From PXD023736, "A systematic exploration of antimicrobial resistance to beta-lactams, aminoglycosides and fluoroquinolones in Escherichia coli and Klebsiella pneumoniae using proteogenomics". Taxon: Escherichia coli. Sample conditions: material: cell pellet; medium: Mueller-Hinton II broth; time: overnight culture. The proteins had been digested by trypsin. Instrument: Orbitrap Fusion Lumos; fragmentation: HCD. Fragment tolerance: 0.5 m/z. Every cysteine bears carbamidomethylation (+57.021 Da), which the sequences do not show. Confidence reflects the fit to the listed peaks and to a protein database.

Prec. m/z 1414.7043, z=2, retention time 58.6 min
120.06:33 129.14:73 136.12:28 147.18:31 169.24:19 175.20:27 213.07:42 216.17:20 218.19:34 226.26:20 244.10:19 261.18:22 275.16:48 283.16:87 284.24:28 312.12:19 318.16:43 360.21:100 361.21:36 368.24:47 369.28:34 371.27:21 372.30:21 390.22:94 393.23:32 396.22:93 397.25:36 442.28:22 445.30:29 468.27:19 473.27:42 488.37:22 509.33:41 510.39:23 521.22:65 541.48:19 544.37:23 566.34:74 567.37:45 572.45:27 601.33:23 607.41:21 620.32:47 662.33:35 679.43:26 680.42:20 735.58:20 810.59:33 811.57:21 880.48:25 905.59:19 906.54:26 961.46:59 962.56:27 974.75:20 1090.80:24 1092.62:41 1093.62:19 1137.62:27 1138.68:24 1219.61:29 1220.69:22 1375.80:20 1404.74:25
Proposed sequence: NMFIRPSDEELAGFKPDFIVMN(+0.98)GAK picked at isotope +1 [90%]
Mods: deamidation on N22
Theoretical neutral mass: 2826.3721 Da
Matched intensity: 34%
Backbone bonds with an ion: 13 of 24
Matched peaks: 147.18 = y1 +K; 218.19 = y2 +A; 275.16 = y3 +G; 390.22 = y4 +N(+0.98); 521.22 = y5 +M; 620.32 = y6 +V; 880.48 = y8 +FI; 1092.62 = y10 +PD; 1220.69 = y11 +K; 393.23 = b3 +NMF; 662.33 = b5 +IR; 961.46 = b8 +PSD; 1219.61 = b10 +EE; 129.14 = y1-H2O; 372.30 = y4-H2O; 488.37 = b4-H2O; 120.06 = imm. F; 962.56 = b8 13C; 1093.62 = y10 13C